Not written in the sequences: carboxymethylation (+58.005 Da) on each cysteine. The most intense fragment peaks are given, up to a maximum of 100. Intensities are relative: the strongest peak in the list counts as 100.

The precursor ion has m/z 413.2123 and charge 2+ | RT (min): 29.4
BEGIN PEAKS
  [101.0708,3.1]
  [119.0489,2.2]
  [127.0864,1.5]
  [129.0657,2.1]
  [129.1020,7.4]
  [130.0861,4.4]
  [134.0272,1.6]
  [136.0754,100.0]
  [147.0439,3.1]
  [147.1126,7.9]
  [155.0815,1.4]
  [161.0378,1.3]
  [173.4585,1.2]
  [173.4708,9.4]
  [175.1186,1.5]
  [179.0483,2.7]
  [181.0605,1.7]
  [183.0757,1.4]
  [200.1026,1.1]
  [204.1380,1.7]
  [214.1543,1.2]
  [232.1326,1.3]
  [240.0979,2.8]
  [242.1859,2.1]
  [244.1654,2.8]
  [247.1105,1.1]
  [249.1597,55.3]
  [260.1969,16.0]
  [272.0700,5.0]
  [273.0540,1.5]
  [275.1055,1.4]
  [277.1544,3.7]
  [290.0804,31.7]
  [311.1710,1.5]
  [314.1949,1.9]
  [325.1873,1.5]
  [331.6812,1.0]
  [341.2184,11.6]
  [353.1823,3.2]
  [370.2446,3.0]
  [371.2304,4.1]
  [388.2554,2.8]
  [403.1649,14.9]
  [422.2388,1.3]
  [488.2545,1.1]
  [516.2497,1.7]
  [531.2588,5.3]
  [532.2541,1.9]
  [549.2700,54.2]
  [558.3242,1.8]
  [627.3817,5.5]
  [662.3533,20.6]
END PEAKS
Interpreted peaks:
y1-H2O	129.1020
y1-NH3	130.0861
imm. Y	136.0754
y1	147.1126
internal LC-CO	247.1105
a2	249.1597
internal LC	275.1055
b2	277.1544
y6 2+	331.6812
y4-H2O	370.2446
y4-NH3	371.2304
y4	388.2554
internal CVAA	403.1649
y5	549.2700
y6	662.3533
Candidate sequences:
#1 YLCVAAK (confidence 95%)
Chemical formula: C37H60N8O11S
Precursor mass error: -0.2 ppm
Backbone bonds with an ion: 4 of 6
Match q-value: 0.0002
Residues the ladder does not order: V4-A6

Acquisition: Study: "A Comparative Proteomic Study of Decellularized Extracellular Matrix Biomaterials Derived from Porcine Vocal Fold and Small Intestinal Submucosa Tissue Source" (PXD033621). Sample: Sus scrofa. The study compares the proteomes of decellularized extracellular matrix (dECM) biomaterials from two porcine tissue sources. Native vocal fold tissue, vocal fold dECM, and a commercial small intestinal submucosa dECM were each analysed in six runs. Digestion protease: trypsin. Note that the instrument was Orbitrap Fusion.